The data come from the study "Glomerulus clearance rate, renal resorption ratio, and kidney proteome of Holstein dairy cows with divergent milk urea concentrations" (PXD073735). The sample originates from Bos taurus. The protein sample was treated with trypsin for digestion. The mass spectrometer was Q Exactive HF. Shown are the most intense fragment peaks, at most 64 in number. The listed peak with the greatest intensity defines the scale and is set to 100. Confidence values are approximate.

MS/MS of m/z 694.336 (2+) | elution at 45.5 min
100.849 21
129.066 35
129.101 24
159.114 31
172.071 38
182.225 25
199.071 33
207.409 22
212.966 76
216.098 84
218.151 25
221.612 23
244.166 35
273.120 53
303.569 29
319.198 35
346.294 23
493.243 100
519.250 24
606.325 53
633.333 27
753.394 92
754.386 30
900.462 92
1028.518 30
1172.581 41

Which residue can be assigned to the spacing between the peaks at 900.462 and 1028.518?
The spacing comes out at 128.056. That corresponds to glutamine (Q), residue mass 128.059.

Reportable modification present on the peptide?
Yes, the peptide bears propionamide on C9.

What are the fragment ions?
129.101 y1-H2O; 172.071 NG internal; 199.071 b2-NH3; 216.098 b2; 218.151 y2; 273.120 b3; 319.198 y3; 493.243 y4; 606.325 y5; 753.394 y6; 900.462 y7; 1028.518 y8; 1172.581 y10

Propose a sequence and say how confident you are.
TNGSQFFIC[Propionamide]TAK [99%]